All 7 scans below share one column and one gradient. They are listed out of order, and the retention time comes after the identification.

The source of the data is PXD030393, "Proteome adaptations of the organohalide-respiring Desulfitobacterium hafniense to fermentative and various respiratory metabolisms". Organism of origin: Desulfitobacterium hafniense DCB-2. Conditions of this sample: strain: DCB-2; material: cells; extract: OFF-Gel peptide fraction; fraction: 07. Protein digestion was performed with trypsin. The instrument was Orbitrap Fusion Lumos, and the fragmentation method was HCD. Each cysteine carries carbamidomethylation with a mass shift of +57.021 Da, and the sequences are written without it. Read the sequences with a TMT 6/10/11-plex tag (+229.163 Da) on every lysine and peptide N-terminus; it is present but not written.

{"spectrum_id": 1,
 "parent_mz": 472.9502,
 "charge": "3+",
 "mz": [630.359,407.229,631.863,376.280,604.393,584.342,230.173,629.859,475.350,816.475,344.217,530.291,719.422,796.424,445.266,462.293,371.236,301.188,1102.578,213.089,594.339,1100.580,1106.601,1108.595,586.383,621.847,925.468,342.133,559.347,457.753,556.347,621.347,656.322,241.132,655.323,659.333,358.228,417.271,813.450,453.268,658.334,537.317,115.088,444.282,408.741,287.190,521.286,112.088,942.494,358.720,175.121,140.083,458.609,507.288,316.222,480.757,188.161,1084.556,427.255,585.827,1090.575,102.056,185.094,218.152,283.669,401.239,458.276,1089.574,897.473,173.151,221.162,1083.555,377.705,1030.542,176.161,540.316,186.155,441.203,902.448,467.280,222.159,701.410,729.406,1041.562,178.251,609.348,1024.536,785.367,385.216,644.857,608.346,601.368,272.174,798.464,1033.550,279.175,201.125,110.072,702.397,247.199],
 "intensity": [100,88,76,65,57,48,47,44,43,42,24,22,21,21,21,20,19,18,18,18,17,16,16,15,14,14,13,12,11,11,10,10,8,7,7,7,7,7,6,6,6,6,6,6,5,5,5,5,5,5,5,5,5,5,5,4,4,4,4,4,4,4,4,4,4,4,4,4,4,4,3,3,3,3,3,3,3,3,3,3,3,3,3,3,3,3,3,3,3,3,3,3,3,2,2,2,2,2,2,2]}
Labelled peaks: 376.280 (y(1)) | 475.350 (y(2)) | 604.393 (y(3)) | 719.422 (y(4)) | 816.475 (y(5)) | 408.741 (y(5)^2) | 537.317 (y(7)^2) | 344.217 (b(1)) | 445.266 (b(2)) | 601.368 (b(3)) | 301.188 (b(3)^2) | 813.450 (b(5)) | 407.229 (b(5)^2) | 942.494 (b(6)) | 1041.562 (b(7)) | 521.286 (b(7)^2) | 586.383 (y(3)-H2O) | 701.410 (y(4)-H2O) | 702.397 (y(4)-NH3) | 798.464 (y(5)-H2O) | 427.255 (b(2)-H2O) | 584.342 (b(3)-NH3) | 796.424 (b(5)-NH3) | 925.468 (b(6)-NH3) | 1024.536 (b(7)-NH3) | 316.222 (a(1)) | 417.271 (a(2)) | 467.280 (precursor-NH3^3) | 185.094 (int. PD-CO) | 213.089 (int. PD) | 342.133 (int. PDE) | 441.203 (int. PDEV) | 102.056 (imm. E) | 112.088 (imm. R-NH3) | 230.173 (tag ion)
Sequence: NTRPDEVK (0.99)
Elution time: 48.5 minutes

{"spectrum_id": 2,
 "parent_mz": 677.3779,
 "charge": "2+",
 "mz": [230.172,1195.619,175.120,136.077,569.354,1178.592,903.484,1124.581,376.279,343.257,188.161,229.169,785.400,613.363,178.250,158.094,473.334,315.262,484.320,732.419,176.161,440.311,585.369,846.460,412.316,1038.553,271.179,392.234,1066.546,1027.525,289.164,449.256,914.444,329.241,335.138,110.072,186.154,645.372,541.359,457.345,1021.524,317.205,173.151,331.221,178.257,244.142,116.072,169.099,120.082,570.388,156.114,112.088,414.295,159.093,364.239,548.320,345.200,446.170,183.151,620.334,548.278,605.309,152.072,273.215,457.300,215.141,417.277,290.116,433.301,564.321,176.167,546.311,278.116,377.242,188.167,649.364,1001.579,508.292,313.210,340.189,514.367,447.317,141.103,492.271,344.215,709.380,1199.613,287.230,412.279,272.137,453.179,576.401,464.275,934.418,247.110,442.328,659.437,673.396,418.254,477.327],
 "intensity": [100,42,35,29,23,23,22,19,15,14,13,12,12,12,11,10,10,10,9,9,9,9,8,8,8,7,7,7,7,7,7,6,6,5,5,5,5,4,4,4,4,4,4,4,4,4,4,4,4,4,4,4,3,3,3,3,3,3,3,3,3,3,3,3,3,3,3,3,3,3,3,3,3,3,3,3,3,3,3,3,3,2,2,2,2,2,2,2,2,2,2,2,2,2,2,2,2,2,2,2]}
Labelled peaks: 175.120 (y(1)) | 508.292 (y(4)) | 785.400 (y(6)) | 914.444 (y(7)) | 1027.525 (y(8)) | 440.311 (b(2)) | 569.354 (b(3)) | 732.419 (b(4)) | 846.460 (b(5)) | 903.484 (b(6)) | 1066.546 (b(7)) | 158.094 (y(1)-NH3) | 271.179 (y(2)-NH3) | 605.309 (y(5)-NH3) | 412.316 (a(2)) | 541.359 (a(3)) | 1038.553 (a(7)) | 335.138 (int. YNG) | 112.088 (imm. R-NH3) | 136.077 (imm. Y) | 230.172 (tag ion)
Sequence: PIEYNGYLR (0.99)
Elution time: 80.4 minutes

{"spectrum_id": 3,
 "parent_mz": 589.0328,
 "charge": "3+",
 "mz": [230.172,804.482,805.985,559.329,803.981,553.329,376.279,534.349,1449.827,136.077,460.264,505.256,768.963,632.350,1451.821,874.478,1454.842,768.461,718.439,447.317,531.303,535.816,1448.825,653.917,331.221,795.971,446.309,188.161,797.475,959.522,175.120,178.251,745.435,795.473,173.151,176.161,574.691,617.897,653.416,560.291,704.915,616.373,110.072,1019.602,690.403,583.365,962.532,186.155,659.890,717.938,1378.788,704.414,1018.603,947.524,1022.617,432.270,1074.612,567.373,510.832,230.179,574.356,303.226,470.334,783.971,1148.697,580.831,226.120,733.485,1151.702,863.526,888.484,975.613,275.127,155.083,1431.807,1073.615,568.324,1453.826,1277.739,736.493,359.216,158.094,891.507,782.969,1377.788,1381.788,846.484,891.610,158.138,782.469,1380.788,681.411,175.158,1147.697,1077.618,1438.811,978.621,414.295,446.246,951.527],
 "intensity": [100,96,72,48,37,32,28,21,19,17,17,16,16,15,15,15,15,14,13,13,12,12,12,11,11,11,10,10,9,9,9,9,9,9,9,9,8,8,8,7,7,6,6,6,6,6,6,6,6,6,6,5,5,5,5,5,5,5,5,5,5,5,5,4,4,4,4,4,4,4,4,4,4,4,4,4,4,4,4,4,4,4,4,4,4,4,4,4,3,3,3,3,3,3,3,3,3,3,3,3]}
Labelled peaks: 376.279 (y(1)) | 447.317 (y(2)) | 534.349 (y(3)) | 891.610 (y(4)) | 446.309 (y(4)^2) | 510.832 (y(5)^2) | 567.373 (y(6)^2) | 617.897 (y(7)^2) | 653.416 (y(8)^2) | 717.938 (y(9)^2) | 331.221 (b(1)) | 460.264 (b(2)) | 531.303 (b(3)) | 632.350 (b(4)) | 745.435 (b(5)) | 874.478 (b(6)) | 616.373 (b(7)^2) | 659.890 (b(8)^2) | 303.226 (a(1)) | 432.270 (a(2)) | 846.484 (a(6)) | 230.172 (tag ion) | 653.917 (y(8)^2 isotope)
Sequence: TEATLQ(deam)KSAK (0.99)
Elution time: 61.8 minutes

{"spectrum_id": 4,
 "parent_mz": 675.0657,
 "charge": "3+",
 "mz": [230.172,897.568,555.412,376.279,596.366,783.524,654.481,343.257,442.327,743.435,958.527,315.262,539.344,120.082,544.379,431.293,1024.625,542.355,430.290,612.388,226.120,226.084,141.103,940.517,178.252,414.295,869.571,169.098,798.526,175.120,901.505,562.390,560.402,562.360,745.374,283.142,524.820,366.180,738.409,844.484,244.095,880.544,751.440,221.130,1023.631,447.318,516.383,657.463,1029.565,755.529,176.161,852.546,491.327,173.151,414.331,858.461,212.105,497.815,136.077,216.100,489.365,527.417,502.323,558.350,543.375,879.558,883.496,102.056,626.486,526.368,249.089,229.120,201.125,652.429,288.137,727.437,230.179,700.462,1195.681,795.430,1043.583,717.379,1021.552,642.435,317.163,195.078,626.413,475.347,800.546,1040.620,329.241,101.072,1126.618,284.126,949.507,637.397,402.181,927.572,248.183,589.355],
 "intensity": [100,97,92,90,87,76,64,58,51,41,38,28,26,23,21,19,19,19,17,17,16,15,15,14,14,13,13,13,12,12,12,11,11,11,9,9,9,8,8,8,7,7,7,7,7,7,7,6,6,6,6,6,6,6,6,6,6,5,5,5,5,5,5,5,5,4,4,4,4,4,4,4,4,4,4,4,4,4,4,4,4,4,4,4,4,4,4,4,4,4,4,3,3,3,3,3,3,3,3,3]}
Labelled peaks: 376.279 (y(1)) | 539.344 (y(2)) | 596.366 (y(3)) | 743.435 (y(4)) | 844.484 (y(5)) | 901.505 (y(6)) | 958.527 (y(7)) | 1029.565 (y(8)) | 1126.618 (y(9)) | 343.257 (b(1)) | 442.327 (b(2)) | 555.412 (b(3)) | 654.481 (b(4)) | 783.524 (b(5)) | 897.568 (b(6)) | 883.496 (y(6)-H2O) | 940.517 (y(7)-H2O) | 879.558 (b(6)-H2O) | 880.544 (b(6)-NH3) | 315.262 (a(1)) | 414.331 (a(2)) | 527.417 (a(3)) | 626.486 (a(4)) | 755.529 (a(5)) | 869.571 (a(6)) | 141.103 (int. PA-CO) | 169.098 (int. PA) | 201.125 (int. VQ(deam)-CO) | 212.105 (int. NP) | 216.100 (int. GGT) | 226.120 (int. PAG) | 229.120 (int. VQ(deam)) | 244.095 (int. Q(deam)N) | 283.142 (int. NPA) | 120.082 (imm. F) | 136.077 (imm. Y) | 230.172 (tag ion)
Sequence: LVLVQ(deam)NPAGGTFGYK (0.98)
Elution time: 105.3 minutes

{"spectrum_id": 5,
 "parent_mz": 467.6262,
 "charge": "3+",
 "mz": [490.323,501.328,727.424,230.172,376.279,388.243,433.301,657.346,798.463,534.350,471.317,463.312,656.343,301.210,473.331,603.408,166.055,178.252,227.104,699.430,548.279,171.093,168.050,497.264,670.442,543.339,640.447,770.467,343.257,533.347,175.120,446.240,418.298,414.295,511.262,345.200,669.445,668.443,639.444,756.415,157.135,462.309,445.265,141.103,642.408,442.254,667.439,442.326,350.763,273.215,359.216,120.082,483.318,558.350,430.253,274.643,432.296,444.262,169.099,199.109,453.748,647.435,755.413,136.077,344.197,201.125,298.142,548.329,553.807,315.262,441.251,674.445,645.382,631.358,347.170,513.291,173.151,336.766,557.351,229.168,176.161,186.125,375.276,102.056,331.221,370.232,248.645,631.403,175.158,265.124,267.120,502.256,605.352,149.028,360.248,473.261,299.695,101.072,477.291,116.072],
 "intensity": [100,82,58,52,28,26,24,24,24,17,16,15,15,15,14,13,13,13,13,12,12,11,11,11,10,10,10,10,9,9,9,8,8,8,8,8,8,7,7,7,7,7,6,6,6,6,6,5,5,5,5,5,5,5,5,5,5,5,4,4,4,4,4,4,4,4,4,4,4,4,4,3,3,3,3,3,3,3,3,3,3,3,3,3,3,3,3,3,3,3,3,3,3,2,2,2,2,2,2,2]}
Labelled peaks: 376.279 (y(1)) | 433.301 (y(2)) | 490.323 (y(3)) | 603.408 (y(4)) | 674.445 (y(5)) | 301.210 (b(1)) | 388.243 (b(2)) | 501.328 (b(3)) | 727.424 (b(5)) | 798.463 (b(6)) | 370.232 (b(2)-H2O) | 483.318 (b(3)-H2O) | 273.215 (a(1)) | 360.248 (a(2)) | 473.331 (a(3)) | 699.430 (a(5)) | 770.467 (a(6)) | 199.109 (int. PE-CO) | 201.125 (int. SL) | 227.104 (int. PE) | 298.142 (int. PEA) | 102.056 (imm. E) | 230.172 (tag ion)
Sequence: ASLPEAIGGK (0.99)
Elution time: 80.3 minutes

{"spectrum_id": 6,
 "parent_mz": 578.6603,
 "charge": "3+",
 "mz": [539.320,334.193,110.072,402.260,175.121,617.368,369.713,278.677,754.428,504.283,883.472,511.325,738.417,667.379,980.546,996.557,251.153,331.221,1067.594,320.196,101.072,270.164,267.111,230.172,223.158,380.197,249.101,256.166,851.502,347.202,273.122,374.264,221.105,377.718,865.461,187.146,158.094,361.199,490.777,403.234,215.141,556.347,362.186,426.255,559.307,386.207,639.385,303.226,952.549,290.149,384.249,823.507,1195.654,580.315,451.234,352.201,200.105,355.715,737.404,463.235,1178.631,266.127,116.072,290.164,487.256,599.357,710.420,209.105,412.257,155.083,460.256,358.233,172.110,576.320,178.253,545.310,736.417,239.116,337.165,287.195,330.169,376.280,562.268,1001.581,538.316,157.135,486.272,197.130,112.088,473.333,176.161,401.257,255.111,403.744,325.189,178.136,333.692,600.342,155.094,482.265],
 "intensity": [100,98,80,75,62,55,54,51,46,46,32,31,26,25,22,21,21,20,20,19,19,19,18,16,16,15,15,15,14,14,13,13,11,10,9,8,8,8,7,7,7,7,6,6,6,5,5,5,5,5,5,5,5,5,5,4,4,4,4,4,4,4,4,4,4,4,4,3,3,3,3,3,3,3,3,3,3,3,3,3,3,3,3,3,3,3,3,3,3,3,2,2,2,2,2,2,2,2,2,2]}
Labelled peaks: 175.121 (y(1)) | 290.149 (y(2)) | 403.234 (y(3)) | 504.283 (y(4)) | 617.368 (y(5)) | 754.428 (y(6)) | 377.718 (y(6)^2) | 883.472 (y(7)) | 996.557 (y(8)) | 1067.594 (y(9)) | 1195.654 (y(10)) | 331.221 (b(1)) | 402.260 (b(2)) | 539.320 (b(3)) | 270.164 (b(3)^2) | 667.379 (b(4)) | 334.193 (b(4)^2) | 738.417 (b(5)) | 369.713 (b(5)^2) | 851.502 (b(6)) | 426.255 (b(6)^2) | 980.546 (b(7)) | 490.777 (b(7)^2) | 559.307 (b(8)^2) | 158.094 (y(1)-NH3) | 273.122 (y(2)-NH3) | 386.207 (y(3)-NH3) | 486.272 (y(4)-H2O) | 487.256 (y(4)-NH3) | 599.357 (y(5)-H2O) | 600.342 (y(5)-NH3) | 736.417 (y(6)-H2O) | 737.404 (y(6)-NH3) | 865.461 (y(7)-H2O) | 1178.631 (y(10)-NH3) | 384.249 (b(2)-H2O) | 325.189 (b(4)-H2O^2) | 361.199 (b(5)-NH3^2) | 482.265 (b(7)-NH3^2) | 303.226 (a(1)) | 374.264 (a(2)) | 511.325 (a(3)) | 639.385 (a(4)) | 710.420 (a(5)) | 823.507 (a(6)) | 952.549 (a(7)) | 172.110 (int. QA-CO) | 187.146 (int. LT-CO) | 197.130 (int. LT-H2O) | 200.105 (int. QA) | 209.105 (int. AH) | 215.141 (int. LT) | 223.158 (int. HL-CO) | 239.116 (int. EH-CO) | 249.101 (int. EH-H2O) | 251.153 (int. HL) | 266.127 (int. HQ) | 267.111 (int. EH) | 330.169 (int. TLD) | 337.165 (int. AHQ) | 352.201 (int. HLT) | 362.186 (int. LEH-H2O) | 380.197 (int. LEH) | 451.234 (int. ALEH) | 101.072 (imm. Q) | 110.072 (imm. H) | 112.088 (imm. R-NH3) | 230.172 (tag ion)
Sequence: TAHQALEHLTLDR (0.99)
Elution time: 64.8 minutes

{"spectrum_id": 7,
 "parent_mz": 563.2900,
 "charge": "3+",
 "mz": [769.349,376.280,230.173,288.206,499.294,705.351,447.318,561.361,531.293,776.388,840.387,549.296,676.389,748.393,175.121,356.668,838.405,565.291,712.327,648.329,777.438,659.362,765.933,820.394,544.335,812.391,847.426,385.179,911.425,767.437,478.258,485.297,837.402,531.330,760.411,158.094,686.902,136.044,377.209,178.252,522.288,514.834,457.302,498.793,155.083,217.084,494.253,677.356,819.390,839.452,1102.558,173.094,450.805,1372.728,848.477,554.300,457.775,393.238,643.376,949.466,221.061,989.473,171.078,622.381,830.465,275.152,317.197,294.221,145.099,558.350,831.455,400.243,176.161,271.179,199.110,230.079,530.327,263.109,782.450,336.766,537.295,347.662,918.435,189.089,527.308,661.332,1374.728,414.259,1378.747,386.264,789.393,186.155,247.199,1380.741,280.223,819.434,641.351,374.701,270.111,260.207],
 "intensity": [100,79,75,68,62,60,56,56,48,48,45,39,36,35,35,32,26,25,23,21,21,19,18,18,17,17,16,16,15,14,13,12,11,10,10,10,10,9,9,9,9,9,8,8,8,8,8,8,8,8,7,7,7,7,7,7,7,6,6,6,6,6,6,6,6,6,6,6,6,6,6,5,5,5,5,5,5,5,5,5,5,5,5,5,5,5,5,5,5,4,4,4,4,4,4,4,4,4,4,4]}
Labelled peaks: 376.280 (y(1)) | 447.318 (y(2)) | 561.361 (y(3)) | 676.389 (y(4)) | 777.438 (y(5)) | 848.477 (y(6)) | 648.329 (y(11)^2) | 494.253 (b(2)) | 565.291 (b(3)) | 712.327 (b(4)) | 769.349 (b(5)) | 840.387 (b(6)) | 911.425 (b(7)) | 544.335 (y(3)-NH3) | 659.362 (y(4)-NH3) | 760.411 (y(5)-NH3) | 830.465 (y(6)-H2O) | 831.455 (y(6)-NH3) | 705.351 (b(5)-CH4SO) | 776.388 (b(6)-CH4SO) | 847.426 (b(7)-CH4SO) | 537.295 (a(3)) | 812.391 (a(6)) | 230.173 (tag ion)
Sequence: M(diox)TAM(ox)GAATDNAK (0.90)
Elution time: 50.8 minutes